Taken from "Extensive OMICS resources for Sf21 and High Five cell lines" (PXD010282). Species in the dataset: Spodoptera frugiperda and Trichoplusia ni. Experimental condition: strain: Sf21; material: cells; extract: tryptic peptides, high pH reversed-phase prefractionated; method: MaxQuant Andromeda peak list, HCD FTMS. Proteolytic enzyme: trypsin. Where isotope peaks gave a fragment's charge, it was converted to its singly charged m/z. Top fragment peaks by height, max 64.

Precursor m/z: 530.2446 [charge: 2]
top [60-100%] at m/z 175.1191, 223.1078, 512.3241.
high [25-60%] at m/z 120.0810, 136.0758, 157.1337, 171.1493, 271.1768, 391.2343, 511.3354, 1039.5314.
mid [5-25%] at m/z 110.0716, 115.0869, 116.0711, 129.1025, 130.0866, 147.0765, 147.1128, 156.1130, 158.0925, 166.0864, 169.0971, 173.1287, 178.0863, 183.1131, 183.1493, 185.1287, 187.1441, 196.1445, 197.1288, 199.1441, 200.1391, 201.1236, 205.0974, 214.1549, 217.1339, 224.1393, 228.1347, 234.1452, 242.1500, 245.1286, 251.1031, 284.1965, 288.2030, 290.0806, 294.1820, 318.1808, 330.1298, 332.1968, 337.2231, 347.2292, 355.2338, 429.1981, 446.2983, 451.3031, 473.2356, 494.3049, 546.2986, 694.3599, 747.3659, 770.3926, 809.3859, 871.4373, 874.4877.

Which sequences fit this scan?
SYDATMPFK
Match confidence: 0.98

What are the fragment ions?
| m/z | ion |
|---|---|
| 147.1128 | y1 |
| 294.1820 | y2 |
| 391.2343 | y3 |
| 694.3599 | y6 |
| 809.3859 | y7 |
| 251.1031 | b2 |
| 129.1025 | y1-H2O |
| 130.0866 | y1-NH3 |
| 223.1078 | a2 |
| 120.0810 | imm(F) |
| 136.0758 | imm(Y) |

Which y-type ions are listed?
y1, y2, y3, y6 and y7.

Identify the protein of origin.
Protein arginine N-methyltransferase 7 (SFRICE_000823, A0A2H1WKU8, Spodoptera frugiperda), residues 716 to 724 (shared; other genes: 1).

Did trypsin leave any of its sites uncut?
Count: 0.

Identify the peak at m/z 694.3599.
At m/z 694.3599: y6, corresponding to the last 6 residues (ATMPFK), charge 1+.